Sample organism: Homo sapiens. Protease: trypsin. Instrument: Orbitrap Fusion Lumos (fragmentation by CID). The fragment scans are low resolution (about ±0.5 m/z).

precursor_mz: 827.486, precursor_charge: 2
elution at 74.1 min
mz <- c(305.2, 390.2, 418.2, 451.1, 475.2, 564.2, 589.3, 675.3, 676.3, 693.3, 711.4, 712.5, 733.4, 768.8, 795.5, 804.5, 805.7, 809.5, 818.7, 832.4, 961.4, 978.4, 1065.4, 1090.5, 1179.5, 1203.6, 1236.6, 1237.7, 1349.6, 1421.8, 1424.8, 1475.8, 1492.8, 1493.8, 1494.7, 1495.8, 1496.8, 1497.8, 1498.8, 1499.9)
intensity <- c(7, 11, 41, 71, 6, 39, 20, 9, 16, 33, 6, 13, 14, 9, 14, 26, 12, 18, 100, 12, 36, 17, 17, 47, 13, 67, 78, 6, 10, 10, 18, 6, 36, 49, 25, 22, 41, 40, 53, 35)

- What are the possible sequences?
  [TMTpro]-IGNSGVEEIK[TMTpro]
Est. probability: 99%

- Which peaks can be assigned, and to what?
  451.1 [y1 +K[TMTpro]] | 564.2 [y2 +I] | 693.3 [y3 +E] | 978.4 [y6 +GVE] | 1065.4 [y7 +S] | 1179.5 [y8 +N] | 1236.6 [y9 +G] | 418.2 [b1 +[TMTpro]-I] | 475.2 [b2 +G] | 589.3 [b3 +N] | 676.3 [b4 +S] | 733.4 [b5 +G] | 832.4 [b6 +V] | 961.4 [b7 +E] | 1090.5 [b8 +E] | 1203.6 [b9 +I] | 675.3 [y3-H2O] | 390.2 [a1] | 804.5 [y4-H2O or a6] | 818.7 [prec-H2O++] | 1237.7 [y9 isotope]

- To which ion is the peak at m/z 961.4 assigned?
  The ion observed at m/z 961.4 is b7. It represents the first 7 residues (IGNSGVE), charge 1+.